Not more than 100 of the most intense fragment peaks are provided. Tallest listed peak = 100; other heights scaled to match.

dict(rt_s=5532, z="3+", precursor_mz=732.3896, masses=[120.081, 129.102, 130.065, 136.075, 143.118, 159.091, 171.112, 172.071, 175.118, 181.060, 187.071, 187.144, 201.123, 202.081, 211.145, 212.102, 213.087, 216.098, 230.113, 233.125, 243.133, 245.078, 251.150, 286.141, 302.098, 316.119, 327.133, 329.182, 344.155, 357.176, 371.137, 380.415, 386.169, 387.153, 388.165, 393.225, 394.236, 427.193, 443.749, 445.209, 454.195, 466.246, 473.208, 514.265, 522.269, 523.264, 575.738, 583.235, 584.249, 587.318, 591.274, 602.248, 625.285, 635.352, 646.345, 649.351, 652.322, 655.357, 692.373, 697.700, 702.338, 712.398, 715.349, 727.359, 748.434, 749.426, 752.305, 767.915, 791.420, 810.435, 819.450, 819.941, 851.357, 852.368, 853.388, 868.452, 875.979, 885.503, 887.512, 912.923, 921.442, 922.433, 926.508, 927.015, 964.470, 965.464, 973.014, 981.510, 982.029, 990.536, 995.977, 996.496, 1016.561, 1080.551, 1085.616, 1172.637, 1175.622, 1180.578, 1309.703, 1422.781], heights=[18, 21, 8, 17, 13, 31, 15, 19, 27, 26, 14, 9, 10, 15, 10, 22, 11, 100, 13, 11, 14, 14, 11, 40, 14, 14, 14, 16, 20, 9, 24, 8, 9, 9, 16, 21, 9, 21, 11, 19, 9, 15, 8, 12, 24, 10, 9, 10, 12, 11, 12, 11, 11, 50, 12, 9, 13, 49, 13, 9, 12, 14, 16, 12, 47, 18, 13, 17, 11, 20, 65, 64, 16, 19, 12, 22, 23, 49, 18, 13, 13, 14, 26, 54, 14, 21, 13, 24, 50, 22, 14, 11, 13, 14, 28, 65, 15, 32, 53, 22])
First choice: SQQTISQLHSTVHLIEFAR (0.99)
Elemental formula: C96H155N29O30
Calculated mass: 2194.1495 Da
Bond coverage: 14 of 18
From protein: Perilipin-2 (PLIN2, Q99541)
Stretches of unproven order: S1-Q2, S6-Q7, T11-V12, F17-A18
Identified fragments: 120.081: Imm-F | 175.118: y1 | 201.123: int IS | 212.102: int QT-H2O | 216.098: b2 | 230.113: int QT | 243.133: int IE | 251.150: int LH | 327.133: b3-NH3 | 329.182: int ISQ | 344.155: b3 | 393.225: y3 | 427.193: b4-H2O | 445.209: b4 | 522.269: y4 | 635.352: y5 | 646.345: y11-H2O 2+ | 655.357: y11 2+ | 715.349: b13-H2O 2+ | 748.434: y6 | 810.435: y14-H2O 2+ | 819.450: y14 2+ | 868.452: b8-H2O | 875.979: y15 2+ | 885.503: y7 | 926.508: y16 2+ | 927.015: y16 2+ iso1 | 982.029: y17-NH3 2+ | 990.536: y17 2+ | 1085.616: y9 | 1172.637: y10 | 1309.703: y11 | 1422.781: y12

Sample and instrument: Organism: Homo sapiens. Experimental condition: strain: HEK293T; material: cells; genotype: 3x-FLAG-viperin overexpression; treatment: anti-FLAG pull-down; extract: anti-FLAG immunoprecipitation. Peptides were generated by digestion with trypsin. MS instrument: Orbitrap Fusion | fragmentation: HCD.